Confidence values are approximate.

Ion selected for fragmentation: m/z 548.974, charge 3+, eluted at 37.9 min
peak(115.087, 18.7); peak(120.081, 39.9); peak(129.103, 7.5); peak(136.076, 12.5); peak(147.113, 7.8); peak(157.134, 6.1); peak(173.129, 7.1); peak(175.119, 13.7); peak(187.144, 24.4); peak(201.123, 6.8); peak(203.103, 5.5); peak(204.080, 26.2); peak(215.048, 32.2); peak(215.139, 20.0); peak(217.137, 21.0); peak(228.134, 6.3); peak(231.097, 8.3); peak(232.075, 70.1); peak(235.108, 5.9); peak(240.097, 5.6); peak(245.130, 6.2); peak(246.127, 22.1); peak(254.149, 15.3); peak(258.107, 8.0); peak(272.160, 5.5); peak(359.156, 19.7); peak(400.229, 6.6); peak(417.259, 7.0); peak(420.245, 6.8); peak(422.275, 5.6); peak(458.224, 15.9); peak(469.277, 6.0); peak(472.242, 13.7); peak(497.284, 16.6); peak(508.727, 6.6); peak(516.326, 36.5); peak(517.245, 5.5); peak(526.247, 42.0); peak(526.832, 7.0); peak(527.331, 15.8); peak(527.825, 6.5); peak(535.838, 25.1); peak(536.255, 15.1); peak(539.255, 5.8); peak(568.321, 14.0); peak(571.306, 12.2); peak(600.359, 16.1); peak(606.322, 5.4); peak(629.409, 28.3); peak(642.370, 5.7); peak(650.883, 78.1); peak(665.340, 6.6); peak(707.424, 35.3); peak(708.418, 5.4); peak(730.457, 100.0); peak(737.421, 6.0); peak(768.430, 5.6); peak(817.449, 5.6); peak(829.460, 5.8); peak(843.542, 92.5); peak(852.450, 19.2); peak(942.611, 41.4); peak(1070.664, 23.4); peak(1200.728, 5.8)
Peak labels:
y1	175.119
internal-IT-CO	187.144
internal-TE-CO	203.103
a2	204.080
internal-IT	215.139
internal-QV	228.134
internal-TE	231.097
b2	232.075
internal-EQ-H2O	240.097
internal-EQ	258.107
internal-TEQ	359.156
y3-NH3	400.229
y3	417.259
y7²⁺	422.275
internal-TEQV	458.224
internal-ITEQ	472.242
y4	516.326
y9-H2O²⁺	526.832
y9²⁺	535.838
y10²⁺	600.359
y5	629.409
y11-NH3²⁺	642.370
y11²⁺	650.883
y12²⁺	707.424
y6	730.457
y7	843.542
y8	942.611
y9	1070.664
Top hit: AC[Carbamidomethyl]ITEQVLTLVNKR (0.99)
Theoretical neutral mass: 1643.9029 Da | Share of listed intensity explained: 63% | Bond coverage: 11 of 13 | Protein: Dolichyl-diphosphooligosaccharide--protein glycosyltransferase subunit 1 (RPN1, P04843) | Taxon: Homo sapiens | Observed mass: 1643.900 Da | Order not shown by the fragments: A1-C2, N12-K13

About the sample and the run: Biological source: Homo sapiens. These are HCD spectra.